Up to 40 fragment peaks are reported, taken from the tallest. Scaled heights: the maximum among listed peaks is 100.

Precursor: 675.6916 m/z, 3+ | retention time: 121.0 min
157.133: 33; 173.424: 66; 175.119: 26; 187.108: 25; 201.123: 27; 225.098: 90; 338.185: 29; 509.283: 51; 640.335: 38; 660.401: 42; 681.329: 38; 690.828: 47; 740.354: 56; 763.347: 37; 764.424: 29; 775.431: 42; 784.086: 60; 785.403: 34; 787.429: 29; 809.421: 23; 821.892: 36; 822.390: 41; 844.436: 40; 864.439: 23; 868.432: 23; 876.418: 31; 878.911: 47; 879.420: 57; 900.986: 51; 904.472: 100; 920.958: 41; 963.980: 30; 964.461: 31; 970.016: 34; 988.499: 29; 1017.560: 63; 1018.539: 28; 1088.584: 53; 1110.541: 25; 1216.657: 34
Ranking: {"SHLDDLKQALEDTSLALR": "99%"}
Chemical formula: C86H145N25O31 | Calculated mass: 2024.0538 Da | Precursor error: -0.4 ppm | Intensity explained: 43% | Backbone bonds with an ion: 10 of 17 | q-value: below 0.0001 | Residues whose order the peaks leave open: S1-H2, D4-L6, T13-L17
Interpreted peaks:
157.133: 33 "unknown"; 173.424: 66 "unknown"; 175.119: 26 "y1"; 187.108: 25 "unknown"; 201.123: 27 "int(SL)"; 225.098: 90 "b2"; 338.185: 29 "b3"; 509.283: 51 "y9++"; 640.335: 38 "unknown"; 660.401: 42 "y6"; 681.329: 38 "b6"; 690.828: 47 "unknown"; 740.354: 56 "unknown"; 763.347: 37 "unknown"; 764.424: 29 "unknown"; 775.431: 42 "y7"; 784.086: 60 "unknown"; 785.403: 34 "unknown"; 787.429: 29 "unknown"; 809.421: 23 "b7"; 821.892: 36 "unknown"; 822.390: 41 "unknown"; 844.436: 40 "y15++"; 864.439: 23 "unknown"; 868.432: 23 "unknown"; 876.418: 31 "unknown"; 878.911: 47 "unknown"; 879.420: 57 "unknown"; 900.986: 51 "y16++"; 904.472: 100 "y8"; 920.958: 41 "unknown"; 963.980: 30 "unknown"; 964.461: 31 "unknown"; 970.016: 34 "unknown"; 988.499: 29 "unknown"; 1017.560: 63 "y9"; 1018.539: 28 "unknown"; 1088.584: 53 "y10"; 1110.541: 25 "unknown"; 1216.657: 34 "y11"

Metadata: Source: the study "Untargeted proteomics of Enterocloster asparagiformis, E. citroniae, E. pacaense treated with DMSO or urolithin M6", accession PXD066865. The sample: material: cell lysate; treatment: vehicle (DMSO); time: 4 h. Proteins were subjected to digestion with trypsin. Mass spectrometer: Orbitrap Fusion.